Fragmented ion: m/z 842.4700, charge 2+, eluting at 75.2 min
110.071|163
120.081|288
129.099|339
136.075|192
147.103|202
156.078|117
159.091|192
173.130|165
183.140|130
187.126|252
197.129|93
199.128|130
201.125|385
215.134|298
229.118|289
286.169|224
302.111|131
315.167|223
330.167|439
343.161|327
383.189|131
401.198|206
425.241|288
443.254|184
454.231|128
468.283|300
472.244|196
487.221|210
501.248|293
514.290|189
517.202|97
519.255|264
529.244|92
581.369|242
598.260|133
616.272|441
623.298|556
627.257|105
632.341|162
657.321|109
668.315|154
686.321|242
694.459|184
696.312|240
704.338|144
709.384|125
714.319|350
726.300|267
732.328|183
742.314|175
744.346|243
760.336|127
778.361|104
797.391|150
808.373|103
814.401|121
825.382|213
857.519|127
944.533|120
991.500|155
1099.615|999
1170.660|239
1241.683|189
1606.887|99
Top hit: DITLAAPGTVLILYSH
Est. probability: 99%
Molecular formula: C78H126N18O23
Theoretical neutral mass: 1682.9243 Da
Matched intensity: 35%
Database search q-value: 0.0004
Termini: one end was not made by the enzyme
Annotated peaks:
- y10, 1099.615
- b3, 330.167
- a2, 201.125
- int. PGTVL, 468.283
- y4-H2O, 501.248
- b2, 229.118
- b4-H2O, 425.241
- y4, 519.255
- int. PGTVLI, 581.369
- y11, 1170.660
- immonium Y, 136.075
- b5, 514.290
- y12, 1241.683
- b4, 443.254
- immonium H, 110.071
- y5, 632.341
- y1, 156.078

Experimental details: The proteins underwent trypsin digestion.